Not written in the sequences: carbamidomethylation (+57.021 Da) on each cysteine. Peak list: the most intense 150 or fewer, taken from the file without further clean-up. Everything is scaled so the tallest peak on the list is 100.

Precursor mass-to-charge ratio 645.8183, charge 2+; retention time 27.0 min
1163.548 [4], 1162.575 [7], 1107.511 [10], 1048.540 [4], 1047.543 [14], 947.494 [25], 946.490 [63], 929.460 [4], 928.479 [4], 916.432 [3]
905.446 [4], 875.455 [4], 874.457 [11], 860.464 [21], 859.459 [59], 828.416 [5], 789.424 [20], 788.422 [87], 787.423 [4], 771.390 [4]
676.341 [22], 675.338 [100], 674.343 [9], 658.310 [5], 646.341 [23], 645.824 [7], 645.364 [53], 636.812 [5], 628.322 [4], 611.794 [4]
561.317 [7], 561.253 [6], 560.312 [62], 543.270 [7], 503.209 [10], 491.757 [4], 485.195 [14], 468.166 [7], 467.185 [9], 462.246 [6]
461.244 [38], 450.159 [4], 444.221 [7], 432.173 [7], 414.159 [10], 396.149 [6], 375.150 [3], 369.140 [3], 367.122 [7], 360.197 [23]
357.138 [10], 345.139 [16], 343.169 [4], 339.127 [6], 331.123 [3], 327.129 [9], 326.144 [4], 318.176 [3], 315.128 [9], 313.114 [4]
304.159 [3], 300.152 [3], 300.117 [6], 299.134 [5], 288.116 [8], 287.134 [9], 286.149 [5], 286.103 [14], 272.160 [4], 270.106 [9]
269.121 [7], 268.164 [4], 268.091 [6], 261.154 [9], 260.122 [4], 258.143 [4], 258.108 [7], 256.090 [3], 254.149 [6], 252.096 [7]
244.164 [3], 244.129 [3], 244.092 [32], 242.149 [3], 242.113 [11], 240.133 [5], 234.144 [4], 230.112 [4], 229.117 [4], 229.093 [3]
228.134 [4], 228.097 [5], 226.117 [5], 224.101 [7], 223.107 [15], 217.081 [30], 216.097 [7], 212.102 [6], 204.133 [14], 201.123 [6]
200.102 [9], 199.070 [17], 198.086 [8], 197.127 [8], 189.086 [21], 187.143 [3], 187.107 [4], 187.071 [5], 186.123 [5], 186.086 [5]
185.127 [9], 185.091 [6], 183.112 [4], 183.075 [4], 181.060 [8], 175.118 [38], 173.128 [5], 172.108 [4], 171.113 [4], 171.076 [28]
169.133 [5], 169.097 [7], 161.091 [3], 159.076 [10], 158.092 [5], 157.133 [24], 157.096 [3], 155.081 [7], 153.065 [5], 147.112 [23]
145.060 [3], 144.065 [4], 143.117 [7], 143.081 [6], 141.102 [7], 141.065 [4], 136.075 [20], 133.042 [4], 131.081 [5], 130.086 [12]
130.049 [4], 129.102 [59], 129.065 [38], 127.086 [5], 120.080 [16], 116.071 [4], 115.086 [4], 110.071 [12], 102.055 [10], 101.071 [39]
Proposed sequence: GADTSAIDVTGQR (confidence 0.99)
Modified residues: none; Precursor error: +0.7 ppm; Share of listed intensity explained: 62%; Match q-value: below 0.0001; Source protein: DNA damage-binding protein 1 (PHATRDRAFT_17408, B7FP73); Location: 1150-1162
Fragment annotation:
101.071	a2
129.065	b2
131.081	int(SA-CO)
141.065	int(SA-H2O)
157.133	int(AI-CO)
158.092	y1-NH3
159.076	int(SA)
161.091	int(TS-CO)
171.076	int(TS-H2O)
173.128	int(VT-CO)
175.118	y1
183.112	int(VT-H2O)
185.127	int(AI)
186.086	int(GQ)
187.071	int(AD)
189.086	int(TS)
199.070	int(DT-H2O)
201.123	int(VT)
216.097	a3
217.081	int(DT)
229.117	int(ID)
240.133	int(VTG-H2O)
242.113	int(TSA-H2O)
244.092	b3
254.149	int(SAI-H2O)
258.143	int(VTG)
260.122	int(TSA)
269.121	int(TGQ-H2O)
270.106	int(ADT-H2O)
272.160	int(SAI)
286.149	y2-NH3
287.134	int(TGQ)
288.116	int(ADT)
300.152	int(AID)
327.129	b4-H2O
343.169	y3-NH3
345.139	b4
360.197	y3
375.150	int(ADTS)
414.159	b5-H2O
432.173	b5
444.221	y4-NH3
461.244	y4
462.246	y4 M+1
485.195	b6-H2O
503.209	b6
560.312	y5
561.317	y5 M+1
636.812	precursor-H2O^2
658.310	y6-NH3
675.338	y6
676.341	y6 M+1
771.390	y7-NH3
788.422	y7
789.424	y7 M+1
859.459	y8
860.464	y8 M+1
928.479	y9-H2O
929.460	y9-NH3
946.490	y9
947.494	y9 M+1
1047.543	y10
1048.540	y10 M+1
1162.575	y11

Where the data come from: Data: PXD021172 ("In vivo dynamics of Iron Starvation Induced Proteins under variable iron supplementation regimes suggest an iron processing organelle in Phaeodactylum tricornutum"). The sample is from Phaeodactylum tricornutum. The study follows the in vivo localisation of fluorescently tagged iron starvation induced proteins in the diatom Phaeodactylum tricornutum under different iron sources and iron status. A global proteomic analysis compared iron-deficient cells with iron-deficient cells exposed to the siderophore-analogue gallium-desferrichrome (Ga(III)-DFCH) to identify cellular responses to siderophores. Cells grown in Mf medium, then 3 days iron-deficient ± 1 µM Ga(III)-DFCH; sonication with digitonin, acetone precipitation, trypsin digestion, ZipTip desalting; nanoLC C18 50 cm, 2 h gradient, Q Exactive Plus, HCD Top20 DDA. Sample conditions: material: cells. For digestion, trypsin was used. The spectra were recorded on Q Exactive Plus.